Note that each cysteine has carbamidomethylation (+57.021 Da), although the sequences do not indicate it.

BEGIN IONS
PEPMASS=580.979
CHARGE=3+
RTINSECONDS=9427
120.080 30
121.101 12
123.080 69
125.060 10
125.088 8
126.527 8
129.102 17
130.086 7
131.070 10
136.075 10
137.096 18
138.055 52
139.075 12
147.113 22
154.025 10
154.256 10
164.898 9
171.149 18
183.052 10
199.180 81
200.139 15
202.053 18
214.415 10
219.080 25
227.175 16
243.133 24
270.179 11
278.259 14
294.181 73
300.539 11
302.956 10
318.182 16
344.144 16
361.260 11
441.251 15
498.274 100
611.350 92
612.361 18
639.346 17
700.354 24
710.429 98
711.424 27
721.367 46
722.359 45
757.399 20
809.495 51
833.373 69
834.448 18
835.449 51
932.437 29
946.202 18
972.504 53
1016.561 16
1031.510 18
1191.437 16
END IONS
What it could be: {"AM(+15.99)IEKDEVVVIGFFK": 0.99}
PTMs: oxidation on M2 | Formula: C81H129N17O23S | Monoisotopic mass: 1739.9168 Da | Bond coverage: 10 of 14 | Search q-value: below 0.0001 | Source protein: Protein disulfide-isomerase (MEDL_49254, A0A8S3TYR7) | Position in protein: 144-158 | Protein's organism: Mytilus edulis
Fragment matches: 147.11 (y(1) +K) | 294.18 (y(2) +F) | 441.25 (y(3) +F) | 498.27 (y(4) +G) | 611.35 (y(5) +I) | 710.43 (y(6) +V) | 809.50 (y(7) +V) | 835.45 (y(14)(2+)) | 219.08 (b(2) +AM(+15.99)) | 833.37 (b(7)) | 932.44 (b(8) +V) | 1031.51 (b(9) +V) | 129.10 (y(1)-18) | 130.09 (y(1)-17) | 243.13 (int. IE) | 318.18 (int. IGF) | 344.14 (int. DEV) | 120.08 (Imm-F)

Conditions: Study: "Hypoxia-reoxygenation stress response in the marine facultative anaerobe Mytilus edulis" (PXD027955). Sample species: Mytilus edulis. Sample details: material: digestive gland mitochondria; extract: phosphoprotein enrichment; treatment: hypoxia-reoxygenation (10 min anoxia, 15 min reoxygenation). Enzymatic digestion was performed using trypsin. MS/MS acquired on Q Exactive.